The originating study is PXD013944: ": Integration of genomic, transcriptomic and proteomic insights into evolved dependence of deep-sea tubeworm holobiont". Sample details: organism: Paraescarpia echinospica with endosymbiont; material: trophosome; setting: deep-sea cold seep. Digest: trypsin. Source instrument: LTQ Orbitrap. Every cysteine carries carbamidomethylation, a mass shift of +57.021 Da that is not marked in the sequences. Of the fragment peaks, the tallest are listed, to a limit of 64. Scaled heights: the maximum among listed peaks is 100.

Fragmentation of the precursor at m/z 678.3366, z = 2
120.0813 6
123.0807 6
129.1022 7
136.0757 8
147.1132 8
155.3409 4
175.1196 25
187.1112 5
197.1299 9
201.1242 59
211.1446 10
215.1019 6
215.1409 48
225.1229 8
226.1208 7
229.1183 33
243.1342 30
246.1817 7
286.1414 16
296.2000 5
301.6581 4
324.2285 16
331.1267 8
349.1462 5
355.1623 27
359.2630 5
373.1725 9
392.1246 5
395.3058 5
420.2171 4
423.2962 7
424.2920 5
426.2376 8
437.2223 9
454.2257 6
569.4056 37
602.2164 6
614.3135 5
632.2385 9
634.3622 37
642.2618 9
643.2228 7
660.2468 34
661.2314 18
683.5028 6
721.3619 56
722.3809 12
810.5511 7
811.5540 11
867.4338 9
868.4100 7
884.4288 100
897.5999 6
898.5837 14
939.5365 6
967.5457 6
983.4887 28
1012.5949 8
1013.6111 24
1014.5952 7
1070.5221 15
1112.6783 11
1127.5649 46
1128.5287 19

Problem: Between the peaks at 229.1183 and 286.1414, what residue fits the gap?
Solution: The peaks are 57.0231 apart, matching glycine (G) with residue mass 57.0215.

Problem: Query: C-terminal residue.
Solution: The residue is arginine (R).

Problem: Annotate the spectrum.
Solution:
175.1196,y1
437.2223,y3
721.3619,y6
884.4288,y7
983.4887,y8
1070.5221,y9
1127.5649,y10
229.1183,b2
286.1414,b3
373.1725,b4
355.1623,b4-18
454.2257,b5-18
201.1242,a2
120.0813,F immonium
136.0757,Y immonium

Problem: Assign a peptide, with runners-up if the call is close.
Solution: DLGSVYGQVFDR
Reliability: very high

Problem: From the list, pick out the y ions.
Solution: y1, y3, y6, y7, y8, y9 and y10.

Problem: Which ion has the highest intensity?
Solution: The ion observed at m/z 884.4288 is y7. It represents the last 7 residues (YGQVFDR), charge 1+.

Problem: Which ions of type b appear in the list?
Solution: b2, b3 and b4.